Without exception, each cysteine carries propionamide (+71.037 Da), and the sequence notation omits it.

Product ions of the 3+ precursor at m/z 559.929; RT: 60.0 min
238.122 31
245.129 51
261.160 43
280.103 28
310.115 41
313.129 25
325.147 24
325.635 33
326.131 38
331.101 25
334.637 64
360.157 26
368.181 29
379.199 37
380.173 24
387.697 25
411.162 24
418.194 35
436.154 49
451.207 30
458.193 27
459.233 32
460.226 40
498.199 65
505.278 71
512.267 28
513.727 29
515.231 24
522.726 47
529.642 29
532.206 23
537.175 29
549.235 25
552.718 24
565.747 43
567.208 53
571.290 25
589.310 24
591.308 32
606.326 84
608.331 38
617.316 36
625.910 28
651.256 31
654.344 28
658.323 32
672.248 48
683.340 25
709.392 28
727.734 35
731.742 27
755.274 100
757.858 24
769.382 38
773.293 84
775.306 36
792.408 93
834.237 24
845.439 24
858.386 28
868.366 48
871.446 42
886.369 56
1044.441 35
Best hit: DGHTSCTLWTPFNK, probability 0.99
Mods: only the fixed ones
Elemental formula: C74H108N20O23S
Intensity explained: 33%
Bonds covered: 9 of 13
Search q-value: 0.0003
Protein's organism: Homo sapiens
Neutral mass: 1676.765 Da
Cleavage: one end was not made by the enzyme
Residues whose order the peaks leave open: D1-H3, P11-F12, N13-K14
Marked peaks: y2 = 261.16, b3 = 310.12, y6-H2O++ = 387.70, b4 = 411.16, b5 = 498.20, y4 = 505.28, y5 = 606.33, b6 = 672.25, b7-H2O = 755.27, b7 = 773.29, y6 = 792.41, a8 = 858.39, b8-H2O = 868.37, b8 = 886.37

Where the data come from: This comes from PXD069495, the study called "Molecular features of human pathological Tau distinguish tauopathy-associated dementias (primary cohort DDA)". Sample origin: Homo sapiens. Recorded for this sample: material: cerebral cortex; clinical group: Alzheimer disease; extract: sarkosyl-insoluble fraction. For digestion, trypsin was used. These spectra were measured on timsTOF Pro.